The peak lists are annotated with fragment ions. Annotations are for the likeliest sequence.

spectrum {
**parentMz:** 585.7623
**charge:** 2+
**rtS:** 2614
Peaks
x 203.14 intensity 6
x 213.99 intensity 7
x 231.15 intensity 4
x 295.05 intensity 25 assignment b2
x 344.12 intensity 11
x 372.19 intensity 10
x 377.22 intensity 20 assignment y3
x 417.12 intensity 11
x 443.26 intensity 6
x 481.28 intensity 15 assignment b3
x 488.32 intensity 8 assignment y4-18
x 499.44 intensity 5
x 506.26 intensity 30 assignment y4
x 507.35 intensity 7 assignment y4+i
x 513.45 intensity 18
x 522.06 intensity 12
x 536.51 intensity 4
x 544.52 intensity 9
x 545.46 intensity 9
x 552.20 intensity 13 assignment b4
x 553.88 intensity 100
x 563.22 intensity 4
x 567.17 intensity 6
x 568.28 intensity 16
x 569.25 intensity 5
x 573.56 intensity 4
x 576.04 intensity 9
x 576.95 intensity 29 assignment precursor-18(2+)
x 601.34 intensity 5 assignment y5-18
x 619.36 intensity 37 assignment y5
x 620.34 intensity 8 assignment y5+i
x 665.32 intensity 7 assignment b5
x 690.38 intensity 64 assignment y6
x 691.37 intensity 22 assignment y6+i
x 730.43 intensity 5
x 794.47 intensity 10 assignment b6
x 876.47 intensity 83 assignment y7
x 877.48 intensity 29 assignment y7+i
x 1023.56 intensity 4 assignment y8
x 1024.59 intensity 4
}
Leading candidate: M(ox)M(ox)WALETEK
Reliability: 0.99
Alternative assignments: none close
PTMs: oxidation on M1 and oxidation on M2
Molecular formula: C50H79N11O17S2
Intensity explained: 61%
Cleavages seen: 6 of 8
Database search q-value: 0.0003

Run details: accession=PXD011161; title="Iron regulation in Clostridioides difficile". The sample was sourced from Clostridioides difficile 050-P50-2011. The study examines how Clostridioides difficile adapts to iron limitation and what role the ferric uptake regulator Fur plays, using transcriptomics, proteomics and metabolomics. Wild type and a fur mutant were grown in minimal medium with low (0.2 µM) or high (15 µM) iron and harvested in exponential phase. Proteolysis: trypsin. Mass spectrometer: LTQ Orbitrap Elite. Fragmentation method: CID. Fragments were measured at unit resolution, so match them within 0.5 m/z.